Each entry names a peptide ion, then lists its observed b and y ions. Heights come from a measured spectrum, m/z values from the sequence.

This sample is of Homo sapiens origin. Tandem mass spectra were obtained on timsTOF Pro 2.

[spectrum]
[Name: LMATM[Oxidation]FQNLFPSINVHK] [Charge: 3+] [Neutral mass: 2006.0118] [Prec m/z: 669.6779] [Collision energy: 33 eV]
#m/z	Relative intensity	Annotation
397.730	100	y7++
711.320	43	b6
794.452	44	y7
839.379	50	b7
941.520	75	y8
953.422	66	b8
1054.604	29	y9
1066.506	34	b9

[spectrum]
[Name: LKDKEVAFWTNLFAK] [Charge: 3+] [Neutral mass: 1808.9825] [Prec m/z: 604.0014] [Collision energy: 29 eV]
#m/z	Relative intensity	Annotation
242.186	52	b2
357.213	67	b3
392.732	24	b7++
440.240	74	y7++
466.266	81	b8++
478.302	60	y4
513.774	37	y8++
549.293	48	y9++
559.306	56	b9++
592.345	47	y5
609.830	58	b10++
614.351	41	b5
666.851	100	b11++
693.393	83	y6
713.419	46	b6
723.393	51	b12++
784.456	59	b7
784.909	73	y13++
796.927	97	b13++
832.446	49	b14++
848.956	79	y14++
879.472	77	y7
931.525	84	b8
1026.541	60	y8
1097.578	16	y9
1117.604	35	b9

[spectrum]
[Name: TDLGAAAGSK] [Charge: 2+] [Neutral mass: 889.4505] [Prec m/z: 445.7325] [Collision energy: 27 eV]
#m/z	Relative intensity	Annotation
217.082	40	b2
291.166	37	y3
362.203	46	y4
387.187	33	b4
433.241	75	y5
504.278	20	y6
561.299	100	y7
674.383	100	y8
789.410	34	y9

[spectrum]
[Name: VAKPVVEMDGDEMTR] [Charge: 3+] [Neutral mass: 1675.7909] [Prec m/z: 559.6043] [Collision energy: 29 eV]
#m/z	Relative intensity	Annotation
362.224	75	b7++
495.329	31	b5
536.250	100	y4
542.208	61	y9++
594.397	89	b6
651.277	39	y5
689.802	70	y12++
708.298	25	y6
723.440	38	b7
753.850	66	y13++
823.325	44	y7
854.480	40	b8
954.366	41	y8
1083.408	50	y9

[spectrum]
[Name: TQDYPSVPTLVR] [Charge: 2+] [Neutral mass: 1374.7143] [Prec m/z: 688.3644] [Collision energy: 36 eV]
#m/z	Relative intensity	Annotation
230.114	33	b2
274.187	27	y2
345.140	58	b3
387.271	18	y3
508.204	36	b4
585.372	54	y5
605.257	11	b5
684.440	19	y6
692.289	16	b6
771.472	12	y7
791.357	26	b7
868.525	100	y8
1031.588	30	y9
1146.615	24	y10